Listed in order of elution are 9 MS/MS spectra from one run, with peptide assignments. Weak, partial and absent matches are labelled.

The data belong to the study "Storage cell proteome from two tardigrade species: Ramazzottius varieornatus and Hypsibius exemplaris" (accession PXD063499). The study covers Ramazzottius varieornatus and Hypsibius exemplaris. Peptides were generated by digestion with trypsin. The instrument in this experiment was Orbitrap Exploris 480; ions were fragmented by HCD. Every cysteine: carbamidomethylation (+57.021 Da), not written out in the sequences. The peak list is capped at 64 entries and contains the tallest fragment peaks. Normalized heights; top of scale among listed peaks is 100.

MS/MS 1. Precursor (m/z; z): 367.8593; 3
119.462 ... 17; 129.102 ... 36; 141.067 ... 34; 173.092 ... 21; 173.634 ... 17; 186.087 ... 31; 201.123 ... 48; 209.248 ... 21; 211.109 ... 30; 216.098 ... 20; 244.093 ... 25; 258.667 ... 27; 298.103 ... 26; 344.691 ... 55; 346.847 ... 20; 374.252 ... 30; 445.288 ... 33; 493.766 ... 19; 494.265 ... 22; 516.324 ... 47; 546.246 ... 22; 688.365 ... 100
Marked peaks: {"y(7)": 688.365, "y(7)^2": 344.691, "y(5)": 516.324, "y(1)-H2O": 129.102, "y(4)": 445.288, "b(2)": 186.087, "y(3)": 374.252, "y(5)^2": 258.667, "b(3)-NH3": 298.103, "internal NE": 244.093, "internal NE-CO": 216.098}
Proposed sequence: ANEVGDAAARK (0.95)
Elemental formula: C44H76N16O17 | Monoisotopic mass: 1100.5574 Da | Protein's organism: Ramazzottius varieornatus

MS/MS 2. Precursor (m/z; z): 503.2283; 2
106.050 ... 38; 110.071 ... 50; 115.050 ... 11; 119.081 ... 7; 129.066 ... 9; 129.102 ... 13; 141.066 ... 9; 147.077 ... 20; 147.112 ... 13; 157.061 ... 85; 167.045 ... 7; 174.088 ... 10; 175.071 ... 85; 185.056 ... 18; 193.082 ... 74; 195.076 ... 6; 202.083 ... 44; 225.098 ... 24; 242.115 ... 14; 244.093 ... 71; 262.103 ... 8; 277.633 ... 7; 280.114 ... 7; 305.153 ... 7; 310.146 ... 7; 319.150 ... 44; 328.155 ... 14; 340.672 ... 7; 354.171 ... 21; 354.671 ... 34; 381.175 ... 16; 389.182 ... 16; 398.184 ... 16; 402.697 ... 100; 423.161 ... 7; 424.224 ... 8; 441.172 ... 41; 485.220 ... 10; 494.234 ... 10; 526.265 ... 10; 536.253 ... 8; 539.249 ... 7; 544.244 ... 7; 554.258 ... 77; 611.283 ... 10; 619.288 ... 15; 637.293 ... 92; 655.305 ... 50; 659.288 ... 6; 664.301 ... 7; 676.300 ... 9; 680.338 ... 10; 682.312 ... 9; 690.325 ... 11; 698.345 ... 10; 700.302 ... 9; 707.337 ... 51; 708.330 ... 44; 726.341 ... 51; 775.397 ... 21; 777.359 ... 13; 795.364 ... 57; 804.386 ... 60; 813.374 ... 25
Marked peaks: nothing assigned
Proposed sequence: no peptide assigned

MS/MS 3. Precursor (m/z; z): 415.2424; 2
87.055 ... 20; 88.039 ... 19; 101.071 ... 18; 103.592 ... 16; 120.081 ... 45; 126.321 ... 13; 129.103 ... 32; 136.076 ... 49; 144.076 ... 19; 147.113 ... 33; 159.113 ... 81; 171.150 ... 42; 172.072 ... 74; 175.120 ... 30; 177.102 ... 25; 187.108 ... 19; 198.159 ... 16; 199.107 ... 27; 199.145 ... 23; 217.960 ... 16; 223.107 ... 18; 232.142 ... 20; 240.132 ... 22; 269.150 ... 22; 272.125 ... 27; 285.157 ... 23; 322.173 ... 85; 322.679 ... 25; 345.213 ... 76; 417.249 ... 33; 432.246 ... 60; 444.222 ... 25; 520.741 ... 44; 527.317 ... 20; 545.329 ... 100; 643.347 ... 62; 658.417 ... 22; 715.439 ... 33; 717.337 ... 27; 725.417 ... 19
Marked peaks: {"y(5)": 545.329, "y(3)": 345.213, "b(2)": 172.072, "y(4)": 432.246, "y(1)": 147.113, "y(7)": 715.439, "y(1)-H2O": 129.103, "b(3)": 285.157, "y(6)": 658.417, "y(5)-H2O": 527.317, "a(1)": 87.055, "a(2)": 144.076}
Proposed sequence: NGILSPTK (0.95)
Elemental formula: C36H64N10O12 | Monoisotopic mass: 828.4705 Da | Protein's organism: Ramazzottius varieornatus

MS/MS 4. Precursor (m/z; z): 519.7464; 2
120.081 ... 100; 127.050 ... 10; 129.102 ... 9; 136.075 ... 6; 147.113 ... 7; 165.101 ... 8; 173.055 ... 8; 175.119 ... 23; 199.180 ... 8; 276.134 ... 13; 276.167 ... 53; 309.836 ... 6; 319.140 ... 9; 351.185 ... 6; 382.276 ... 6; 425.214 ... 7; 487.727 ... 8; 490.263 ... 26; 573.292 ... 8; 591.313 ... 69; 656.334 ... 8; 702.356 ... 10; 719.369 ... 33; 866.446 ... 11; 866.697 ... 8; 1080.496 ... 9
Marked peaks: {"imm(F)": 120.081, "y(5)": 591.313, "y(6)": 719.369, "y(4)": 490.263, "y(1)": 175.119, "internal FQ": 276.134, "y(7)": 866.446, "b(2)": 173.055, "y(5)-H2O": 573.292, "y(7)-NH3^2": 425.214, "y(6)-H2O^2": 351.185}
Proposed sequence: GDFQTTVDR (0.95)
Elemental formula: C43H67N13O17 | Monoisotopic mass: 1037.4778 Da | Protein's organism: Ramazzottius varieornatus

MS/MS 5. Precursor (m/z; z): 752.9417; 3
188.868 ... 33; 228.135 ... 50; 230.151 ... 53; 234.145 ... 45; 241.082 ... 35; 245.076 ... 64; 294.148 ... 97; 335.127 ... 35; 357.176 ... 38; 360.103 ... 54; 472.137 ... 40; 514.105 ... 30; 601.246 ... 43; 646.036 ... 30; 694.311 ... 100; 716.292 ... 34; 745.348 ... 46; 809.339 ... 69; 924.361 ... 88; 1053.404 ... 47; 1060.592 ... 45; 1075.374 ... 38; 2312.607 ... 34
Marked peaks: {"y(6)": 694.311, "y(2)": 294.148, "y(8)": 924.361, "y(7)": 809.339, "internal ED": 245.076, "internal EDD": 360.103, "y(2)-CH4SO": 230.151, "b(2)": 228.135, "y(9)": 1053.404, "b(5)": 601.246, "b(9)": 1075.374, "b(3)": 357.176}
Proposed sequence: INEEDDEDDEEDDGEDVM[+15.9949]K (0.99)
Elemental formula: C86H129N21O48S | Monoisotopic mass: 2255.8020 Da | Protein's organism: Ramazzottius varieornatus

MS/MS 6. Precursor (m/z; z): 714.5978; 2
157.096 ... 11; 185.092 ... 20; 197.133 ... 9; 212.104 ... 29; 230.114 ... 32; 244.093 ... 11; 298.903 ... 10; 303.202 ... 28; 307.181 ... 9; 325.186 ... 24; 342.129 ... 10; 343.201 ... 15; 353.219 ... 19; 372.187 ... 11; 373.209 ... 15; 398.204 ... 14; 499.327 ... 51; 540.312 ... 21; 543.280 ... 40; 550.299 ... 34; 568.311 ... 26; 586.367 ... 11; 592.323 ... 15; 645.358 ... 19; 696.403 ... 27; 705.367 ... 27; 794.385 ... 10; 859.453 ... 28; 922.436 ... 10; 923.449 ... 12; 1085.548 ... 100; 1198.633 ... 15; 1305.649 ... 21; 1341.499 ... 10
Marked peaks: nothing assigned
Proposed sequence: unidentified

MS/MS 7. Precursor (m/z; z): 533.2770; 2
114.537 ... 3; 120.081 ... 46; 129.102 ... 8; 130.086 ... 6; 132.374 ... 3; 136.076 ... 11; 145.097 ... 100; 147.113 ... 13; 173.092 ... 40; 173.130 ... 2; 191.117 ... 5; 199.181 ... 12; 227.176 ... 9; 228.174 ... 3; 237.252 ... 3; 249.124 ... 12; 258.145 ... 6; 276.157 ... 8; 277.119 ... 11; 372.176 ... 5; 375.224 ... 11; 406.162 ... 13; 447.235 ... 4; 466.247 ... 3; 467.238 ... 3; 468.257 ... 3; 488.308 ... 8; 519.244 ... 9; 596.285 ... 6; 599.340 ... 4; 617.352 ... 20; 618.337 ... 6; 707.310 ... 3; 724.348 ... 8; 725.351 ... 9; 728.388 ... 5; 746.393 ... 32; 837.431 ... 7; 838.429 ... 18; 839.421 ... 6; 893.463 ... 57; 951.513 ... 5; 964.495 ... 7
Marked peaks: {"a(2)": 145.097, "y(7)": 893.463, "imm(F)": 120.081, "b(2)": 173.092, "y(6)": 746.393, "y(5)": 617.352, "internal FEE": 406.162, "y(1)": 147.113, "internal FE-CO": 249.124, "y(3)": 375.224, "internal FE": 277.119, "internal FEEL": 519.244, "y(2)": 276.157, "y(4)": 488.308, "y(1)-H2O": 129.102, "y(8)": 964.495, "y(2)-H2O": 258.145, "y(1)-NH3": 130.086, "internal EEL": 372.176, "y(6)-H2O": 728.388, "y(7)^2": 447.235, "y(5)-H2O": 599.340}
Proposed sequence: TAFEELVEK (0.99)
Elemental formula: C48H76N10O17 | Monoisotopic mass: 1064.5390 Da

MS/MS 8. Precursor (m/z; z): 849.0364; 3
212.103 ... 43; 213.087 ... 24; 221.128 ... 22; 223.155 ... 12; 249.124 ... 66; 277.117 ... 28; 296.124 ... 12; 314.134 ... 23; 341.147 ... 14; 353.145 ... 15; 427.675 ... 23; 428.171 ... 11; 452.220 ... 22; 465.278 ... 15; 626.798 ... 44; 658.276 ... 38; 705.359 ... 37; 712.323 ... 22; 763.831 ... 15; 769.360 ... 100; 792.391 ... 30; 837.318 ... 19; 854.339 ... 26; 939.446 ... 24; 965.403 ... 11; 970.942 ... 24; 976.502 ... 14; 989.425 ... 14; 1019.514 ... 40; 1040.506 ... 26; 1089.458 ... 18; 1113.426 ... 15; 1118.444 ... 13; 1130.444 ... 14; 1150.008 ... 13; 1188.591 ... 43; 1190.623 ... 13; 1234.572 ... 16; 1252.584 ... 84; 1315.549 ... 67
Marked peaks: {"y(7)": 769.360, "y(12)": 1252.584, "a(2)": 249.124, "y(12)^2": 626.798, "internal PN": 212.103, "y(12)-CH4SO": 1188.591, "y(7)-CH4SO": 705.359, "b(2)": 277.117, "y(10)": 1040.506, "y(9)": 939.446, "internal PD": 213.087, "internal PDT": 314.134, "y(4)": 452.220, "y(6)": 712.323, "y(12)-H2O": 1234.572, "b(10)-NH3": 1113.426, "internal EPN": 341.147, "y(10)-CH4SO": 976.502, "b(10)": 1130.444, "internal PDT-H2O": 296.124}
Proposed sequence: FEPNENNNNGYPDTGIGPYAM[+15.9949]SK (0.90)
Elemental formula: C109H157N29O40S | Monoisotopic mass: 2544.0863 Da | Protein's organism: Ramazzottius varieornatus

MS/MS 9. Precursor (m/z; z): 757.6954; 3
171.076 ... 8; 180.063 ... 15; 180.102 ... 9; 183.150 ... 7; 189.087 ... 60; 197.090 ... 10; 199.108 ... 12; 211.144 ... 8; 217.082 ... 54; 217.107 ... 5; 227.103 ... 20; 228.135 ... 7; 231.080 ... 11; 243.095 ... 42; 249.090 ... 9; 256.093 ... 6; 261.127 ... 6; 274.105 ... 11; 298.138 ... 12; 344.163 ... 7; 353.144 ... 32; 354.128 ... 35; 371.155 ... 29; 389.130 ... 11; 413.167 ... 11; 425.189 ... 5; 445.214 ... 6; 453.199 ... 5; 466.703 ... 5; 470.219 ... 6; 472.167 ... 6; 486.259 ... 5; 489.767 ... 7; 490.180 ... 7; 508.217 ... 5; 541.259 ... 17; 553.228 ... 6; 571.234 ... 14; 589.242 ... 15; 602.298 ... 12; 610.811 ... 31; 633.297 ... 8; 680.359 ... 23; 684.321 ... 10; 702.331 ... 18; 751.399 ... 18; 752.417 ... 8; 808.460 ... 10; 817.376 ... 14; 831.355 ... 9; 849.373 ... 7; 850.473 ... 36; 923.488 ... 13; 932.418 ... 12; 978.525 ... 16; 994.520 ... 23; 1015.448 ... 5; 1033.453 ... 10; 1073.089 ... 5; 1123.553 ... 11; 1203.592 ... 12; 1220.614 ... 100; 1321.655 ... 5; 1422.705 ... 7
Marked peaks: nothing assigned
Proposed sequence: not identified